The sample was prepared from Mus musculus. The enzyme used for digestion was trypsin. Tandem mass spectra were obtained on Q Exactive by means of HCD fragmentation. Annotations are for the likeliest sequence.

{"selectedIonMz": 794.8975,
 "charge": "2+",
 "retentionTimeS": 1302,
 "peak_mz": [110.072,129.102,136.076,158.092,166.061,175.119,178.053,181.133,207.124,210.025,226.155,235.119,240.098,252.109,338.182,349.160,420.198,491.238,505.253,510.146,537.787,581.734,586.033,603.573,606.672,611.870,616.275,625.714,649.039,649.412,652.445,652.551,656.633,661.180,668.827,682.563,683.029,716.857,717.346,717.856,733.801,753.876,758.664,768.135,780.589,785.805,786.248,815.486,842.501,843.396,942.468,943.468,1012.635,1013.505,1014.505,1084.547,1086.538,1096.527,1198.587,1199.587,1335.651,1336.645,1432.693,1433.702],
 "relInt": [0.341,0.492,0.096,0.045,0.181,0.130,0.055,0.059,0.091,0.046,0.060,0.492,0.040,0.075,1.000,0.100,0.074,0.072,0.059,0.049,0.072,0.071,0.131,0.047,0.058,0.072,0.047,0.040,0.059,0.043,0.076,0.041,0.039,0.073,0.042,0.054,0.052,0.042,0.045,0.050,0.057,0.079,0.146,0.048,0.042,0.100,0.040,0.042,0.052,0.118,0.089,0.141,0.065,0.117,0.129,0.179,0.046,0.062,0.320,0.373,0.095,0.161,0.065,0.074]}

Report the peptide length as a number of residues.
13 residues.

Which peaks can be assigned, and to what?
175.119 is y1, 338.182 is y2, 616.275 is y4, 843.396 is y6, 942.468 is y7, 1013.505 is y8, 1084.547 is y9, 1198.587 is y10, 1335.651 is y11, 1432.693 is y12, 716.857 is y12(2+), 505.253 is b4, 158.092 is y1-NH3, 129.102 is a1, 226.155 is a2, 207.124 is int(PH-CO), 235.119 is int(PH), 252.109 is int(HN), 349.160 is int(PHN), 420.198 is int(PHNA), 491.238 is int(PHNAA), 110.072 is immonium H, 136.076 is immonium Y, 1014.505 is y8 M+1, 1199.587 is y10 M+1, 1433.702 is y12 M+1

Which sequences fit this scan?
[+57.0215]-VPHNAAVQVYDYR
Match confidence: 85%
Other possibilities: none found